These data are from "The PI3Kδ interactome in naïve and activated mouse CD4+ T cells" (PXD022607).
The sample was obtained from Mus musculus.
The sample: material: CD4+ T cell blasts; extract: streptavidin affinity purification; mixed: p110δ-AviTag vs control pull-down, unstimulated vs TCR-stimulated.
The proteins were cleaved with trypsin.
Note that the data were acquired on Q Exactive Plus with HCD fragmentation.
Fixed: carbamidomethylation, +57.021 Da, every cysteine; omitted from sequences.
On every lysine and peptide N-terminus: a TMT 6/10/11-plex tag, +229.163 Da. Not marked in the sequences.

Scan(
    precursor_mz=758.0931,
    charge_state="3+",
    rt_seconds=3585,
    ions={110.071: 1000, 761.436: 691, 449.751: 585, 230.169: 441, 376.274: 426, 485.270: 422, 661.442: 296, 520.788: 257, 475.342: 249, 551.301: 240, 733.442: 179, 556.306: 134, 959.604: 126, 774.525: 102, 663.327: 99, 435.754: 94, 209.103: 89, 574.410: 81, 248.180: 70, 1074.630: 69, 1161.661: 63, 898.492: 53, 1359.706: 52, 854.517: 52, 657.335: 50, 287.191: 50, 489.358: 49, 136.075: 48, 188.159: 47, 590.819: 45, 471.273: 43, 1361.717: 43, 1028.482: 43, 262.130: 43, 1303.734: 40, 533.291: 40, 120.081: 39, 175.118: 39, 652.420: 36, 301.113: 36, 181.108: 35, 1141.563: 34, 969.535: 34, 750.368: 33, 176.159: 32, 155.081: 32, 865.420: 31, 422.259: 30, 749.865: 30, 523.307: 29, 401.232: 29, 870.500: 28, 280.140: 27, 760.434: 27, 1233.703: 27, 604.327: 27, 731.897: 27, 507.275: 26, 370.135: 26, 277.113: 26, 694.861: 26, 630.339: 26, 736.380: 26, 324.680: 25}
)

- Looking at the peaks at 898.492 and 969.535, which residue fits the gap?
  The difference is 71.043, which corresponds to alanine (A), residue mass 71.037.

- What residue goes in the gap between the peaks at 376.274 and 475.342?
  gap=99.068; residue=valine (V); residue mass=99.068

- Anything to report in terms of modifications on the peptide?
  Reportable modification: yes; deamidation on N11.

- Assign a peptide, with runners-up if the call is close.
    GYTPLHAAASN[+0.9840]GQISVVK | 99%

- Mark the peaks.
  110.071 imm H, 136.075 imm Y, 181.108 internal HA-CO, 209.103 internal HA, 230.169 cleaved tag, 280.140 internal HAA, 287.191 b1, 301.113 internal N[+0.9840]GQ, 376.274 y1, 422.259 a2, 449.751 b6 2+, 475.342 y2, 485.270 b7 2+, 520.788 b8 2+, 523.307 a3, 533.291 b3-H2O, 551.301 b3, 556.306 b9 2+, 574.410 y3, 590.819 b10-H2O 2+, 630.339 b4-H2O, 657.335 b11 2+, 661.442 y4, 733.442 a5, 761.436 b5, 774.525 y5, 870.500 a6, 898.492 b6, 959.604 y7, 969.535 b7, 1074.630 y8, 1161.661 y9, 1303.734 y11